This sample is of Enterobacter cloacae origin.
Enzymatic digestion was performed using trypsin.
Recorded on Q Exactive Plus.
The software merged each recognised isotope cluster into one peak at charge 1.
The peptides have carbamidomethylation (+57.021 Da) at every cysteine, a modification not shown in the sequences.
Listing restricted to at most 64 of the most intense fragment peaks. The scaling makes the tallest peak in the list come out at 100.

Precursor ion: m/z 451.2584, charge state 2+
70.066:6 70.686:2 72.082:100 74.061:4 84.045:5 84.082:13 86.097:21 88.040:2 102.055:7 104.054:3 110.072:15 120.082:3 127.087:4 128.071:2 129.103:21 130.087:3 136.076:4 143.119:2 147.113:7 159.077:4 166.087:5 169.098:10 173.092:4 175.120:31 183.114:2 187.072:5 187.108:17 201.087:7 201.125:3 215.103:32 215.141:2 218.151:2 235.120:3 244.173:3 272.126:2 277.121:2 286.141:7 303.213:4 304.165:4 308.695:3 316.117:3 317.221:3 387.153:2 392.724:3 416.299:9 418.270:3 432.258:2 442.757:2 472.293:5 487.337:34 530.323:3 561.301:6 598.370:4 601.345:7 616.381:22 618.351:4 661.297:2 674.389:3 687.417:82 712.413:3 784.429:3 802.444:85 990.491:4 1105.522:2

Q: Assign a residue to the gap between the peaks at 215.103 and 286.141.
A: Difference 71.038, in line with alanine (A) (residue mass 71.037).

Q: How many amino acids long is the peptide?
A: A total of 8 residues.

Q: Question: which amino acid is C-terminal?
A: Arginine, symbol R.

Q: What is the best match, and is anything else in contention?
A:
* VDAEALKR 99%

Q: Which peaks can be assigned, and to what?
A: 72.08 = V immonium | 802.44 = y7 | 687.42 = y6 | 487.34 = y4 | 215.10 = b2 | 175.12 = y1 | 616.38 = y5 | 86.10 = L/I immonium | 187.11 = a2 | 84.08 = K-17 immonium | 416.30 = y3 | 102.06 = E immonium | 201.09 = internal AE | 286.14 = b3 | 84.05 = E-18 immonium | 187.07 = internal DA | 598.37 = y5-18 | 303.21 = y2 | 159.08 = internal DA-28 | 173.09 = internal AE-28 | 784.43 = y7-18 | 244.17 = y4^2+ | 308.70 = y5^2+ | 392.72 = y7-18^2+ | 316.12 = internal DAE | 88.04 = D immonium | 387.15 = internal DAEA | 272.13 = internal AEA

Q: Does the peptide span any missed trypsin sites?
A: 1 (after K7).

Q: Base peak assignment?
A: Peak m/z 72.082 -> V immonium: the immonium ion of valine.